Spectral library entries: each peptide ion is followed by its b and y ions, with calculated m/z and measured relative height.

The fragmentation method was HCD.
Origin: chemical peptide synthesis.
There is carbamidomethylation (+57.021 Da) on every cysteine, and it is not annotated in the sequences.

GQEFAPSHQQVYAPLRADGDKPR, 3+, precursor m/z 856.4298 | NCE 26
186.087	150	b2
315.130	150	b3
400.267	290	y3
462.198	60	b4
533.235	200	b5
562.812	50	y10 2+
572.315	110	y5
679.862	40	y12 2+
925.985	80	y16 2+
969.501	60	y17 2+
998.487	70	b18 2+
1018.027	999	y18 2+
1053.546	240	y19 2+
1084.511	270	b20 2+
1127.080	100	y20 2+
1191.601	100	y21 2+

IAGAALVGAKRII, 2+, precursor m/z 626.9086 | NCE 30
185.128	160	b2
242.150	200	b3
245.186	10	y2
313.187	220	b4
378.758	30	y7 2+
384.224	460	b5
401.287	90	y3
435.300	100	y8 2+
470.819	170	y9 2+
497.308	210	b6
504.819	160	b11 2+
506.337	90	y10 2+
529.382	90	y4
534.848	569	y11 2+
561.361	130	b12 2+
570.367	699	y12 2+
596.377	110	b7
600.419	100	y5
653.398	20	b8
657.441	999	y6
724.435	10	b9
756.509	699	y7
869.593	410	y8
940.630	310	y9
1008.631	10	b11
1011.667	30	y10
1068.689	230	y11
1139.726	70	y12

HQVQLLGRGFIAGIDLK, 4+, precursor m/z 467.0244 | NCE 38
147.113	719	y1
247.130	80	b4 2+
260.197	979	y2
266.125	999	b2
365.193	539	b3
375.224	390	y3
466.775	60	b8 2+
467.274	60	y9 2+
488.308	90	y4
493.252	529	b4
495.286	270	b9 2+
545.329	539	y5
568.820	320	b10 2+
573.835	80	y11 2+
606.336	190	b5
616.366	470	y6
625.362	50	b11 2+
630.377	80	y12 2+
686.919	20	y13 2+
989.564	40	b9
1136.632	20	b10

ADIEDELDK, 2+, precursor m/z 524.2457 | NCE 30
147.113	120	y1
187.071	240	b2
262.140	130	y2
300.155	80	b3
375.224	80	y3
429.198	20	b4
431.214	190	y7 2+
488.727	10	y8 2+
504.266	130	y4
619.293	549	y5
748.336	999	y6
861.420	529	y7
976.447	200	y8

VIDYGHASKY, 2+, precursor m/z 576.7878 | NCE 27
182.081	90	y1
213.160	260	b2
310.176	40	y2
328.187	160	b3
397.208	50	y3
413.198	50	y7 2+
468.245	60	y4
470.712	150	y8 2+
486.251	50	b9 2+
527.254	210	y9 2+
605.304	50	y5
662.326	150	y6
685.330	30	b6
756.367	60	b7
825.389	210	y7
843.400	50	b8
940.416	999	y8
971.495	40	b9
1053.500	130	y9

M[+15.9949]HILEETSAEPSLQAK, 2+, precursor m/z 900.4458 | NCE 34
147.113	97	y1
218.150	129	y2
285.102	999	b2
346.208	129	y3
398.186	870	b3
459.293	97	y4
511.270	129	b4
640.312	97	b5
643.377	935	y6
769.355	64	b6
772.420	97	y7
843.457	32	y8
930.489	161	y9
1031.537	129	y10
1157.514	129	b10
1160.579	129	y11
1289.622	193	y12
1402.706	322	y13
1515.790	129	y14